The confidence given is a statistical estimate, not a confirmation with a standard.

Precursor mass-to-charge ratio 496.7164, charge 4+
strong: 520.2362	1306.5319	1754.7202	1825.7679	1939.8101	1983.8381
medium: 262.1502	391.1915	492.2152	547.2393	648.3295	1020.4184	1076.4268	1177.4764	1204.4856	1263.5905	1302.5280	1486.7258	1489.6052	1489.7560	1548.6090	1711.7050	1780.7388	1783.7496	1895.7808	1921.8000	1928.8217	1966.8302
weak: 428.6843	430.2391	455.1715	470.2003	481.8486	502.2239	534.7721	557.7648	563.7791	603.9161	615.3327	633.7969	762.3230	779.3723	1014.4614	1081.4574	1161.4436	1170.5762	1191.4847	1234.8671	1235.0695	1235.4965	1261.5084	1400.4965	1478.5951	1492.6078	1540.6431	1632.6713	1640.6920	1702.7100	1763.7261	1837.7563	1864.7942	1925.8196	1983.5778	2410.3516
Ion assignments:
m/z 262.1502: y2
m/z 391.1915: y3
m/z 520.2362: y4
m/z 648.3295: y5
m/z 779.3723: y6
m/z 1302.5280: y10
m/z 1540.6431: y12
m/z 547.2393: y13+++
m/z 1754.7202: y14
m/z 1825.7679: y15
m/z 1076.4268: b10
m/z 603.9161: b16+++
m/z 502.2239: y4-H2O
m/z 492.2152: parent-H2O++++
m/z 1983.8381: parent
Peptide matches:
- GTADVTHDLQEMKEESR with a calcium ion in place of two protons (+37.947 Da); the site is not settled (high)
Protein match: Solute carrier family 2, facilitated glucose transporter member 1 (SLC2A1, P11166)
Protein positions: 233-249

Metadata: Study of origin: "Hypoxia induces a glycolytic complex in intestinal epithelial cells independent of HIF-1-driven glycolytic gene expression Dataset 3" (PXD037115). Organism of origin: Homo sapiens. Conditions of this sample: strain: Caco-2; material: cells. Protein cleavage by trypsin. Instrument | Q Exactive. Peaks come from MaxQuant's processed lists, in which most multiply charged fragments are given as 1+.